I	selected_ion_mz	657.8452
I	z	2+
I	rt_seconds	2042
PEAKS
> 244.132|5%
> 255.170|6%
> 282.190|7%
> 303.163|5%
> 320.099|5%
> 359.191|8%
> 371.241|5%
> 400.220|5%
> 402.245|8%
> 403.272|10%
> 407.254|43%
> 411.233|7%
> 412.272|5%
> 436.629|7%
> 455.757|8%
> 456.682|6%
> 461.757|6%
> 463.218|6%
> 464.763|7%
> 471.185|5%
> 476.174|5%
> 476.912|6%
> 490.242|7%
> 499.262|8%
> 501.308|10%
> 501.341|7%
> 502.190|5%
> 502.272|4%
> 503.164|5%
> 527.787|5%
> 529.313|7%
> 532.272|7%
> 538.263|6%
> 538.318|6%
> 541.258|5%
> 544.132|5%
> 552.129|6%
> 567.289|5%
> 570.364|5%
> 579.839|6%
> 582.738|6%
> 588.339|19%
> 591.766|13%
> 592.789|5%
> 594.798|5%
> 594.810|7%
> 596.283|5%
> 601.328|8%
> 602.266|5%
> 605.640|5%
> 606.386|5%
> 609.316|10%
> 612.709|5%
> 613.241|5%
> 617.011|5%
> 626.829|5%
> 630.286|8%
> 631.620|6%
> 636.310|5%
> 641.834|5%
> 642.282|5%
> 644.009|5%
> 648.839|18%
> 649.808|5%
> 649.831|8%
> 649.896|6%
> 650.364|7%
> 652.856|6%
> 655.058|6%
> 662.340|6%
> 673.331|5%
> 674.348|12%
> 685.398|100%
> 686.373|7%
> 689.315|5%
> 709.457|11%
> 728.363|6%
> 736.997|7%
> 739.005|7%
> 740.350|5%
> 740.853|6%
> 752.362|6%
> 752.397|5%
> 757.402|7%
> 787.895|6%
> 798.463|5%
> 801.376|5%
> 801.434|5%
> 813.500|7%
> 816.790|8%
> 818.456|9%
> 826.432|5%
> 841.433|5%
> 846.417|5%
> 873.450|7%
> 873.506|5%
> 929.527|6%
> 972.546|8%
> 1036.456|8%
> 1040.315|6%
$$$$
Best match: (pyro)-QQFDKPSVLNR
Conf.: 0.99
Chemical formula: C58H91N17O18
Theoretical neutral mass: 1313.6728 Da
Share of listed intensity explained: 30%
Bond coverage: 6 of 10
Residues whose order the peaks leave open: Q1-F3, L9-R11
Interpreted peaks: {"y6": 685.398, "y7++": 407.254, "y5": 588.339, "prec-H2O++": 648.839, "y4": 501.308, "y8-H2O++": 455.757, "b5": 630.286, "y3": 402.245, "y7": 813.500, "y8++": 464.763, "b4": 502.190}

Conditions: Protein digestion was performed with trypsin. Measurements were performed with timsTOF Pro as the instrument.